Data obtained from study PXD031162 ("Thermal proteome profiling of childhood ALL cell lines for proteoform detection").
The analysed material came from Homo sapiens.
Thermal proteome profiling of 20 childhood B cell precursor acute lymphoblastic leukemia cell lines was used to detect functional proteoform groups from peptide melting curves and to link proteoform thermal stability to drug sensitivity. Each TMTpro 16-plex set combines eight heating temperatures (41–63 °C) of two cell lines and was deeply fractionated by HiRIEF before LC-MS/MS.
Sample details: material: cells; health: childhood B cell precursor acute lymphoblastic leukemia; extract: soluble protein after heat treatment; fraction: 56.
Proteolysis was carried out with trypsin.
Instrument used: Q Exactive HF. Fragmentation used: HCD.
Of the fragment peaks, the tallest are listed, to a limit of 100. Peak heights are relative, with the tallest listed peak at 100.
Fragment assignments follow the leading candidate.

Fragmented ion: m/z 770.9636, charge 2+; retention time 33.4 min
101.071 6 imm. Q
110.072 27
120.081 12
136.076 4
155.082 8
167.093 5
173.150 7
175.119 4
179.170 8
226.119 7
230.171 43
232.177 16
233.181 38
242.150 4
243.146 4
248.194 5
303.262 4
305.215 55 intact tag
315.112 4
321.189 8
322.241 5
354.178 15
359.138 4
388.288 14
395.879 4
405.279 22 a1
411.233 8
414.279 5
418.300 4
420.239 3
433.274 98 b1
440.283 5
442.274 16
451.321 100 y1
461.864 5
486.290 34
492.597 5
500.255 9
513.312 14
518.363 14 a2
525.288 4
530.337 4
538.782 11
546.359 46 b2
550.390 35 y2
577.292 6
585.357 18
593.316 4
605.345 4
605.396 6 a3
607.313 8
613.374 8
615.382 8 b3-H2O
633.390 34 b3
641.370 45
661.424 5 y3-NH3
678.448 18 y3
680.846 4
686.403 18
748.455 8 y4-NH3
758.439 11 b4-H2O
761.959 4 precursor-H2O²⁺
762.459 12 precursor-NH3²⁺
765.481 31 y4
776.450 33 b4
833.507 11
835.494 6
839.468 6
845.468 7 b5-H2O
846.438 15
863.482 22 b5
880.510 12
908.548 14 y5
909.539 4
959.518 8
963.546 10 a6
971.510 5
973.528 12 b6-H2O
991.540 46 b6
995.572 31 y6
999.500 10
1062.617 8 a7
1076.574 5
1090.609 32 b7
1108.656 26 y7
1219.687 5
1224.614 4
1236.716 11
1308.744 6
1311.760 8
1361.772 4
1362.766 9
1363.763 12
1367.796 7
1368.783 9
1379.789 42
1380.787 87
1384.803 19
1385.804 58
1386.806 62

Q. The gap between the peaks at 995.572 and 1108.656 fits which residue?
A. The gap amounts to 113.084; the matching residue is leucine or isoleucine (L/I) at residue mass 113.084.

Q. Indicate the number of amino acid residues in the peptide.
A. 8 residues long.

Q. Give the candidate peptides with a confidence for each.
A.
1. [TMTpro]-QLSE[Methyl]SQVK[TMTpro] (90%)

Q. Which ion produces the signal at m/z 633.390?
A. That's b3 at m/z 633.390, in other words the first 3 residues (QLS), charge 1+.

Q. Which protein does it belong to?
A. Serine/threonine-protein phosphatase 2A catalytic subunit alpha isoform (PPP2CA, P67775), residues 22 to 29.